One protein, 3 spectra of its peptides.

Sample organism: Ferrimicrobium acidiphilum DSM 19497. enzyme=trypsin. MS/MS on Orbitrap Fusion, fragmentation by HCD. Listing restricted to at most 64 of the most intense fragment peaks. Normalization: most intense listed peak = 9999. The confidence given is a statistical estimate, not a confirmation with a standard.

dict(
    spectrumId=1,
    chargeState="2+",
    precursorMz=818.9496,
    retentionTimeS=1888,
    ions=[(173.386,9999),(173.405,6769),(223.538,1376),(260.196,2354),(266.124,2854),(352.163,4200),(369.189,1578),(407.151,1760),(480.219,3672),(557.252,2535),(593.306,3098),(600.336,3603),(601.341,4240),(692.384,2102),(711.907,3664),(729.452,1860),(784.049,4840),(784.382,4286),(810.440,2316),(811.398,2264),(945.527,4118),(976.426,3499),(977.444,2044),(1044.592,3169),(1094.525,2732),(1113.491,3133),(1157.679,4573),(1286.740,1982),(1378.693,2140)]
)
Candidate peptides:
#1 VDHQLVSEADIAVLK 99%
Ions assigned: 260.196 [y_2], 352.163 [b_3], 480.219 [b_4], 593.306 [b_5], 692.384 [b_6], 711.907 [y_13++], 729.452 [y_7], 810.440 [precursor-NH3++], 945.527 [y_9], 1044.592 [y_10], 1094.525 [b_10], 1157.679 [y_11]

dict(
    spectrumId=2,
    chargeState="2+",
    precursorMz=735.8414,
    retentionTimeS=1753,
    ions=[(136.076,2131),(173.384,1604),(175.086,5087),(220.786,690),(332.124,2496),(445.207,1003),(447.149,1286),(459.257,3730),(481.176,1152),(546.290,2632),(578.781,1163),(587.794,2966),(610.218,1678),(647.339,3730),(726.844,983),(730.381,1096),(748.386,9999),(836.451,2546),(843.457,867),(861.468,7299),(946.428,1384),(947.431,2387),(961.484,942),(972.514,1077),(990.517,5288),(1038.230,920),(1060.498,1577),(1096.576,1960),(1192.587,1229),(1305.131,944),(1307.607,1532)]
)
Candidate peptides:
#1 YDW[Oxidation]ELTTSPSGAK 90%
Ions assigned: 136.076 [Y immonium], 332.124 [int(W[Oxidation]E)], 445.207 [int(W[Oxidation]EL)], 459.257 [y_5], 481.176 [b_3], 546.290 [y_6], 587.794 [y_11-H2O++], 610.218 [b_4], 647.339 [y_7], 726.844 [precursor-H2O++], 730.381 [y_8-H2O], 748.386 [y_8], 843.457 [y_9-H2O], 861.468 [y_9], 972.514 [y_10-H2O], 990.517 [y_10], 1192.587 [y_11], 1307.607 [y_12]

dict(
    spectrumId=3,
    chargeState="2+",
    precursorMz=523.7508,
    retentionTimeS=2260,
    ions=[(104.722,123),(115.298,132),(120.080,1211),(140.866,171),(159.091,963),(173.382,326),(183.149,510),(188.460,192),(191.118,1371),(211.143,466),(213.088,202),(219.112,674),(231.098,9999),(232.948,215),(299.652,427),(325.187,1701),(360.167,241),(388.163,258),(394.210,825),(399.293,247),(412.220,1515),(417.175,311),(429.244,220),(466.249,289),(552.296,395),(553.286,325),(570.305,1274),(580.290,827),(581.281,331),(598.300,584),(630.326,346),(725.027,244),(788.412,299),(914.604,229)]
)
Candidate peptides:
#1 FAPINSWPD 98%
Ions assigned: 120.080 [F immonium], 159.091 [W immonium], 183.149 [int(PI-CO)], 191.118 [a_2], 211.143 [int(PI)], 213.088 [y_2-H2O], 219.112 [b_2], 231.098 [y_2], 325.187 [int(PIN)], 388.163 [int(NSW)], 412.220 [int(PINS)], 417.175 [y_3], 429.244 [b_4], 598.300 [int(PINSW)], 630.326 [b_6]

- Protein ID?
  Catalase-peroxidase (katG, A0A0D8FQQ1).

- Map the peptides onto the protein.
  FAPINSWPD (118-126), YDWELTTSPSGAK (331-343), VDHQLVSEADIAVLK (438-452).

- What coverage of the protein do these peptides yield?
  The coverage comes to 37 of 733 residues, or 5%.